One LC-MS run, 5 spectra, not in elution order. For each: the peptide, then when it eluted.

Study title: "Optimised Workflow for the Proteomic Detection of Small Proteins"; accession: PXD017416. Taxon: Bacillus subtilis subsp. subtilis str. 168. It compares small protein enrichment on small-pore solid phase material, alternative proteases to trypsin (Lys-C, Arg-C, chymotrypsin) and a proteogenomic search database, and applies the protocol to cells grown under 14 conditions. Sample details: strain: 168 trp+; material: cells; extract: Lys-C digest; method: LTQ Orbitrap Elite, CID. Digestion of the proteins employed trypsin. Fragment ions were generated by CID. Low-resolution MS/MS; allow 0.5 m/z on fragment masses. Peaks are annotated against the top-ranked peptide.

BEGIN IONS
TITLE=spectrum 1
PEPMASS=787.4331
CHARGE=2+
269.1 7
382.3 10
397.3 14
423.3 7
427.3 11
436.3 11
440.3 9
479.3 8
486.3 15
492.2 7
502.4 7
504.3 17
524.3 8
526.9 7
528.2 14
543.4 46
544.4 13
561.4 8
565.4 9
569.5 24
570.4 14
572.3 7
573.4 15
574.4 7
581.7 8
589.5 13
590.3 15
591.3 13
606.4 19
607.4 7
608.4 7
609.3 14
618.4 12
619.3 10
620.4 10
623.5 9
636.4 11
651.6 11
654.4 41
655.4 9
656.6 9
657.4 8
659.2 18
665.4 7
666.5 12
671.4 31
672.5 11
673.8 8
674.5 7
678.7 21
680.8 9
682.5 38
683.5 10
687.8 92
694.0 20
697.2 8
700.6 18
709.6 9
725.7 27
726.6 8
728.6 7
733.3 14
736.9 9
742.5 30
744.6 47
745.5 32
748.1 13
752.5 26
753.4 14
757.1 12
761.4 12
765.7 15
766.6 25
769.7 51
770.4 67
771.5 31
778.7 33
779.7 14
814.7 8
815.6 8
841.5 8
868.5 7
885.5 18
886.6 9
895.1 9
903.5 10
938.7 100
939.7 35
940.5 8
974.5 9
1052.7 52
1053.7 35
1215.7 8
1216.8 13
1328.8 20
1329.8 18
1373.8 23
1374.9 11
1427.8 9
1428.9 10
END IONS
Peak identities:
543.4  y5
671.4  y6 +K
742.5  y7 +A
841.5  y8 +V
938.7  y9 +P
1052.7  y10 +N
526.9  y10(2+)
1215.7  y11 +Y
659.2  y12(2+) +T
1373.8  y13 +G
687.8  y13(2+)
636.4  b6
733.3  b7 +P
903.5  b9 +VA
1328.8  b13
1427.8  b14 +V
654.4  y6-NH3
504.3  b5-H2O
618.4  b6-H2O
885.5  b9-H2O
778.7  prec-H2O(2+)
544.4  y5 isotope
655.4  y6-NH3 isotope
672.5  y6 isotope
886.6  b9-H2O isotope
939.7  y9 isotope
1053.7  y10 isotope
1329.8  b13 isotope
1374.9  y13 isotope
1428.9  b14 isotope
Top candidate: TVGTYNPVAKPAEVK
Chance of being right: 99%
Elution time: 38.6 minutes

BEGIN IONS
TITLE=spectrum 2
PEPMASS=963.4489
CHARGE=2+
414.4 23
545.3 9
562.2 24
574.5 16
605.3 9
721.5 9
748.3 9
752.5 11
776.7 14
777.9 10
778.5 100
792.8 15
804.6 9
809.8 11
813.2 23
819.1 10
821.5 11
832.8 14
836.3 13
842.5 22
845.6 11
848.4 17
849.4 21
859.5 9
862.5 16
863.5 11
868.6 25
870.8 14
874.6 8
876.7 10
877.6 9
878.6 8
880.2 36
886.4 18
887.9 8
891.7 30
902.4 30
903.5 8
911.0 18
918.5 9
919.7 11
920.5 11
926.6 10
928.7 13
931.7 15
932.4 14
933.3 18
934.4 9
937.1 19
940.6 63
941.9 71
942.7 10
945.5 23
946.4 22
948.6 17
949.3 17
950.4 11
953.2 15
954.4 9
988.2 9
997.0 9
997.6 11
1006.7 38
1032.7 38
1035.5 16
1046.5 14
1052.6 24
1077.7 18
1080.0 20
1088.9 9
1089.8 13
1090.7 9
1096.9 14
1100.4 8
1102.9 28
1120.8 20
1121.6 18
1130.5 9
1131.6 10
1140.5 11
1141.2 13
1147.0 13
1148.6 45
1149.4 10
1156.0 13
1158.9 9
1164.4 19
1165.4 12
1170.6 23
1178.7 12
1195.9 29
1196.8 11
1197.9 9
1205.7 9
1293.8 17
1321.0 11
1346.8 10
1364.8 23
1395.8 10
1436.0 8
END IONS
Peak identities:
574.5  y5
721.5  y6 +F
778.5  y7 +G
891.7  y8 +I
1006.7  y9 +D
1077.7  y10 +A
1178.7  y11 +T
1293.8  y12 +D
1364.8  y13 +A
562.2  b5
748.3  b7 +AD
849.4  b8 +T
1035.5  b10 +AD
1148.6  b11 +I
1205.7  b12 +G
545.3  b5-NH3
902.4  b9-H2O
1130.5  b11-H2O
605.3  a6
Top candidate: [Carbamyl]-FADNAADTADIGFDAQLK
Chance of being right: 85%
Elution time: 132.2 minutes

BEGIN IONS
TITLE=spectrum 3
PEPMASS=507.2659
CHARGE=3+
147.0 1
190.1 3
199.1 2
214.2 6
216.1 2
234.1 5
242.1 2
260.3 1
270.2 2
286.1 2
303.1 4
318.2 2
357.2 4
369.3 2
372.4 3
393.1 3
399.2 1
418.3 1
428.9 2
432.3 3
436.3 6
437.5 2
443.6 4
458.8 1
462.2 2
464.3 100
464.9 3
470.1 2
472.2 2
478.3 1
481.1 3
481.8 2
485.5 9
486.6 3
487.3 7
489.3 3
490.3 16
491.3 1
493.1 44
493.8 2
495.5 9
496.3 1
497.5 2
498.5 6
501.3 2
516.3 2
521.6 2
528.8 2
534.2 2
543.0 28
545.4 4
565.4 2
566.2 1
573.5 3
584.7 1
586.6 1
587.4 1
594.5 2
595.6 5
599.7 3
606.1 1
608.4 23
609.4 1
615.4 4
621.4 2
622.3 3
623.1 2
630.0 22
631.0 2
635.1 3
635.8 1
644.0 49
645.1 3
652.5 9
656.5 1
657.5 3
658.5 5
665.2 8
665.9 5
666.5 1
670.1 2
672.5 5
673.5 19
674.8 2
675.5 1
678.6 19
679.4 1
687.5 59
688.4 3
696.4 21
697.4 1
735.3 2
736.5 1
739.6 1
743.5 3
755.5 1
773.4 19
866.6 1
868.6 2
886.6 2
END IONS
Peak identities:
234.1  y2 +SK
436.3  y4 +MA
735.3  y7 +GLE
595.6  y11(2+)
673.5  y12(2+) +R
516.3  b4
543.0  b9(2+)
608.4  b10(2+) +M
644.0  b11(2+) +A
687.5  b12(2+) +S
216.1  y2-H2O
303.1  a2
678.6  b12-H2O(2+) or y6
736.5  y7 isotope
Top candidate: [Carbamyl]-MRGQIRGLEMASK
Chance of being right: 85%
Elution time: 53.1 minutes

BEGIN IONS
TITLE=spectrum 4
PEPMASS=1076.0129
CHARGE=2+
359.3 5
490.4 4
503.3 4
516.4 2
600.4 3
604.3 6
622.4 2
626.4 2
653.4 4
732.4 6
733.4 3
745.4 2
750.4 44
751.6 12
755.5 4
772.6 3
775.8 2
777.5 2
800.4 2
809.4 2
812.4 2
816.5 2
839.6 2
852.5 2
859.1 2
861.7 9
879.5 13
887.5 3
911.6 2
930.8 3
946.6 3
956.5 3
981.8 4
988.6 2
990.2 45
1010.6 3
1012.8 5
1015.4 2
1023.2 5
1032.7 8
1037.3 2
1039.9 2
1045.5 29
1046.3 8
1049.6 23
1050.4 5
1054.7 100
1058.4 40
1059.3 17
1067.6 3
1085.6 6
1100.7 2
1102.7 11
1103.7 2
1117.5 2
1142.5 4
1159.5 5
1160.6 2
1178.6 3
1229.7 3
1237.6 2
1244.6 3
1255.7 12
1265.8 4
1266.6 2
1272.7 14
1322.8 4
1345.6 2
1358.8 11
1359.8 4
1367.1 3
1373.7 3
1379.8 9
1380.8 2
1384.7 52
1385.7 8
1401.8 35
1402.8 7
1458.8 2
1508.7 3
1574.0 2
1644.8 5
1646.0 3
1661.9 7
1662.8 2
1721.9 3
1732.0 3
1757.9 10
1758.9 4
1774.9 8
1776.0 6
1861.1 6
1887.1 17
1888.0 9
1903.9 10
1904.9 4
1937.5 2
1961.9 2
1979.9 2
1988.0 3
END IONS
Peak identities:
490.4  y4
653.4  y5 +Y
750.4  y6 +P
879.5  y7 +E
1049.6  y9 +GI
1178.6  y10 +E
1265.8  y11 +S
1322.8  y12 +G
1379.8  y13 +G
1508.7  y14 +E
1721.9  y16 +GR
861.7  y16(2+)
946.6  y18(2+) +GI
990.2  y19(2+) +S
1102.7  b11
1159.5  b12 +G
1272.7  b13 +I
1401.8  b14 +E
1661.9  b16 +PY
1774.9  b17 +L
1903.9  b18 +E
359.3  y3-H2O
732.4  y6-H2O
626.4  b6-NH3
755.5  b7-NH3
812.4  b8-NH3
956.5  b10-NH3
1085.6  b11-NH3
1255.7  b13-NH3
1384.7  b14-NH3
1644.8  b16-NH3
1757.9  b17-NH3
1887.1  b18-NH3
1988.0  b19-NH3
1244.6  a13
751.6  y6 isotope
1103.7  b11 isotope
1266.6  y11 isotope
1380.8  y13 isotope
1385.7  b14-NH3 isotope
1402.8  b14 isotope
1646.0  b16-NH3 isotope
1662.8  b16 isotope
1758.9  b17-NH3 isotope
1776.0  b17 isotope
1888.0  b18-NH3 isotope
1904.9  b18 isotope
Top candidate: [Carbamyl]-ESGIGREGGSEGIEPYLETK
Chance of being right: 90%
Elution time: 84.0 minutes

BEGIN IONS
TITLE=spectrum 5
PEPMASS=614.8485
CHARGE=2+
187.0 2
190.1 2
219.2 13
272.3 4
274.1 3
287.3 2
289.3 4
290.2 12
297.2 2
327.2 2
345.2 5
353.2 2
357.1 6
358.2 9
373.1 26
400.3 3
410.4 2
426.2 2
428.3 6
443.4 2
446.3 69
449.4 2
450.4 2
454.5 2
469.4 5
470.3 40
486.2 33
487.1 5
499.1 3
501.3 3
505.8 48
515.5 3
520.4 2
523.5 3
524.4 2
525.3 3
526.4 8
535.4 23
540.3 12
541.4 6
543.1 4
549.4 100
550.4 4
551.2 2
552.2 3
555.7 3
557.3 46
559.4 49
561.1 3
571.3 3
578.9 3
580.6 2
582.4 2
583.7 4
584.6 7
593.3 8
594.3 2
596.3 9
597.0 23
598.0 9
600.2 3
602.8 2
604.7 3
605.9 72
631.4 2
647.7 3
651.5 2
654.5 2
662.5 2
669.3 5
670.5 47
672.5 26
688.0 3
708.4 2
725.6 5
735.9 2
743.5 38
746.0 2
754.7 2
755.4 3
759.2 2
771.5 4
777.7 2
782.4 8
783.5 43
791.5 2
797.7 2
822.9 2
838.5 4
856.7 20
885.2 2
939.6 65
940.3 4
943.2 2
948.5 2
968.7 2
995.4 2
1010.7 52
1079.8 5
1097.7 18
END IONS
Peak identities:
219.2  y2 +SL
290.2  y3 +A
446.3  y4 +R
559.4  y5 +L
672.5  y6 +I
743.5  y7 +A
856.7  y8 +L
274.1  b2 +[Carbamyl]-DD
373.1  b3 +V
486.2  b4 +L
557.3  b5 +A
670.5  b6 +I
783.5  b7 +L
939.6  b8 +R
470.3  b8(2+)
1010.7  b9 +A
505.8  b9(2+)
1097.7  b10 +S
549.4  b10(2+)
272.3  y3-H2O
428.3  y4-H2O
654.5  y6-H2O
838.5  y8-H2O
345.2  a3
755.4  a7
540.3  b5-NH3 or b10-H2O(2+)
605.9  prec-H2O(2+)
487.1  b4 isotope
Top candidate: [Carbamyl]-DDVLAILRASL
Chance of being right: 90%
Elution time: 154.9 minutes